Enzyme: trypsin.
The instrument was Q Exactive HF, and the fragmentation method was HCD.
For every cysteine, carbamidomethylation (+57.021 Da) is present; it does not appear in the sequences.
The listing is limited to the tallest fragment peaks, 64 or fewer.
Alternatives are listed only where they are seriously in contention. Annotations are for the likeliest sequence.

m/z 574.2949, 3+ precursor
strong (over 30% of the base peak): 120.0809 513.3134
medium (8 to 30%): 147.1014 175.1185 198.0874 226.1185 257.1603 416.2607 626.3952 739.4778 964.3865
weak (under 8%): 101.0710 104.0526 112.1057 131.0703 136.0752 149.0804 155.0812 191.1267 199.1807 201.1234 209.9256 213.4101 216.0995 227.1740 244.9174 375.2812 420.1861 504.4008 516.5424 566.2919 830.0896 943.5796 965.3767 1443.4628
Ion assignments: 513.3134: y5; 120.0809: imm. F; 257.1603: y5(2+); 626.3952: y6; 416.2607: y4; 175.1185: y1; 226.1185: PGA internal; 964.3865: b11-H2O; 198.0874: b3-H2O; 739.4778: y7; 216.0995: b3; 199.1807: IL-CO internal; 943.5796: y9; 155.0812: PG internal; 227.1740: IL internal; 104.0526: imm. M
Best candidate: GGTESMSGAGFILPGAIR
Estimated probability: 90%
PTMs: none
Molecular formula: C74H121N21O24S
Calculated mass: 1719.8614 Da
Mass error: +0.9 ppm
Intensity explained: 75%
Backbone bonds with an ion: 7 of 17
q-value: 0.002
Measured neutral mass: 1719.863 Da
Peptide ends: one end was not made by the enzyme
Residues whose order the peaks leave open: G1-T3, E4-A9, G10-F11, G15-I17